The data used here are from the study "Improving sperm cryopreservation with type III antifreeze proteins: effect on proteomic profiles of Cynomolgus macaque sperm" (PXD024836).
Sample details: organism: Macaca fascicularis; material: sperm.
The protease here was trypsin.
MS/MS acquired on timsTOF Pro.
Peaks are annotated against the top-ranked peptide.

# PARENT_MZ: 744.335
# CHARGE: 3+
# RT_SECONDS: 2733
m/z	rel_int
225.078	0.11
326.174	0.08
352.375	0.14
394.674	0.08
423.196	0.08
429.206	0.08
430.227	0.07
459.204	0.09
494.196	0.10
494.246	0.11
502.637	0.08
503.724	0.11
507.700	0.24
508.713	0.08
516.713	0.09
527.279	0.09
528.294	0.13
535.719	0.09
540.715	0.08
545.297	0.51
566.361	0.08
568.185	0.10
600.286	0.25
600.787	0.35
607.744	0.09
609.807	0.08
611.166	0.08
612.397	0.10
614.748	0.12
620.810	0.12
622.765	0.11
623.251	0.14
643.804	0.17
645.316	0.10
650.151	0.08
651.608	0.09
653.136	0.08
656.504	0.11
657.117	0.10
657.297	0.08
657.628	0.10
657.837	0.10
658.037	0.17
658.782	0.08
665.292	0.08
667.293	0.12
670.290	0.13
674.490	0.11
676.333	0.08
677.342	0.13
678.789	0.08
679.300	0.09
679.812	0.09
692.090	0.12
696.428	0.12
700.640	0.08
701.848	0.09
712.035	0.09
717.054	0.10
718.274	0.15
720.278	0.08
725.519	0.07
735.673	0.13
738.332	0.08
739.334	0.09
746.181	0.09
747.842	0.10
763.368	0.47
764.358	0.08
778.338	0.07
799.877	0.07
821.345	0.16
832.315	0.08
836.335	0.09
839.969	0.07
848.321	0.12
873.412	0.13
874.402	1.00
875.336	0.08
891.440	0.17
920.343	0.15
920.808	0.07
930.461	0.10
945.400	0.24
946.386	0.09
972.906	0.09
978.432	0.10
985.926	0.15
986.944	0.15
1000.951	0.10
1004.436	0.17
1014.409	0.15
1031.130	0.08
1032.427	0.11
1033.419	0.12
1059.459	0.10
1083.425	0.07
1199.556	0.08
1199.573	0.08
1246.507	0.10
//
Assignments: 494.246 (y(8)++); 516.713 (b(9)++); 545.297 (y(4)); 600.286 (y(10)++); 600.787 (y(10)++ 13C); 622.765 (b(11)++); 643.804 (y(11)++); 670.290 (b(12)-H2O++); 676.333 (y(5)); 679.300 (b(12)++); 718.274 (b(5)); 738.332 (parent-H2O+++); 763.368 (y(6)); 778.338 (b(14)++); 832.315 (b(7)); 874.402 (y(7)); 945.400 (b(8)); 985.926 (y(17)++); 1004.436 (a(9)); 1014.409 (b(9)-H2O); 1032.427 (b(9)); 1059.459 (y(18)++); 1199.573 (y(10))
Peptide candidates: {"IFC[+57.0215]C[+57.0215]HGGLSPDLQ[-17.0265]SMEQIR": "70%"}
Observed mass: 2229.983 Da